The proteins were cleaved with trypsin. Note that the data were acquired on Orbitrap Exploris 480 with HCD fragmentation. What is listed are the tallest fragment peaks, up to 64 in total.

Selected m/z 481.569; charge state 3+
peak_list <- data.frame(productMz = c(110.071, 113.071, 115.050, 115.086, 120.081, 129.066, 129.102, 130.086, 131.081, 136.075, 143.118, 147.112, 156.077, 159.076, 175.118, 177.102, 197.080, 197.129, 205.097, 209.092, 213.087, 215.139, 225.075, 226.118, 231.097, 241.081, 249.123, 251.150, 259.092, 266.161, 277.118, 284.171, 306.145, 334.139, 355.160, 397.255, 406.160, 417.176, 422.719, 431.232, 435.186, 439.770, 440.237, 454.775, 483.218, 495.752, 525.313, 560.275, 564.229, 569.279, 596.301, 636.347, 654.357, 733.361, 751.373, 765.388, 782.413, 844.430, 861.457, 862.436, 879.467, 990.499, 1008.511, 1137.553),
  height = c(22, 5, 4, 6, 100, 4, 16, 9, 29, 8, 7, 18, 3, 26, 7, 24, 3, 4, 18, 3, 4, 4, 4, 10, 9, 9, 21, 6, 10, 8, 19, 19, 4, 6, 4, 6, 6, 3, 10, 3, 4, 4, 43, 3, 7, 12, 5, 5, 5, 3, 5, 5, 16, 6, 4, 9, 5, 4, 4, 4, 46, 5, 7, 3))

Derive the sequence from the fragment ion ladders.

At charge 3+, a precursor m/z of 481.569 gives a neutral mass of 1441.685 Da.

y series (read from the C-terminus; start 19.018, water plus a proton):
y1 147.112: +128.094 = K
y2 284.171: +137.059 = H
y3 397.255: +113.084 = L/I
y4 525.313: +128.058 = Q
y5 654.357: +129.044 = E
y6 782.413: +128.056 = Q
y7 879.467: +97.054 = P
y8 1008.511: +129.044 = E
y9 1137.553: +129.042 = E
Gap between the last y ion and the whole peptide (MH+): 305.14 = a stretch that the mass alone does not identify

b-ion ladder, read starting at the N-terminus, from a single proton (1.007):
b2 159.076: +158.069 = a gap (could be A + S, or G + T, in either order)
b3 306.145: +147.069 = F
b4 435.186: +129.041 = E
b5 564.229: +129.043 = E

The steps fix (158.069 Da)FEEPQEQLHK, where a mass stands for residues that they leave open. Read L as L or I.

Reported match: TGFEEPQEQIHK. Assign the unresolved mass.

158.069 = TG (calculated 158.069)
The peptide's calculated mass is 1441.684 Da.

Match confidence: confident, 99%
Assigned peaks:
110.071,H immonium
120.081,F immonium
129.102,y1-H2O
130.086,y1-NH3
131.081,a2
147.112,y1
159.076,b2
177.102,int(GF-CO)
205.097,int(GF)
226.118,int(PQ)
231.097,int(EE-CO)
241.081,int(EE-H2O)
249.123,int(FE-CO)
251.150,int(IH)
259.092,int(EE)
266.161,y2-H2O
277.118,int(FE)
284.171,y2
306.145,b3
334.139,int(GFE)
355.160,int(EPQ)
397.255,y3
406.160,int(FEE)
417.176,b4-H2O
431.232,y7-H2O²⁺
435.186,b4
440.237,y7²⁺
483.218,int(PQEQ)
495.752,y8-H2O²⁺
525.313,y4
560.275,y9-H2O²⁺
564.229,b5
569.279,y9²⁺
596.301,int(PQEQI)
636.347,y5-H2O
654.357,y5
733.361,int(PQEQIH)
765.388,y6-NH3
782.413,y6
861.457,y7-H2O
862.436,y7-NH3
879.467,y7
990.499,y8-H2O
1008.511,y8
1137.553,y9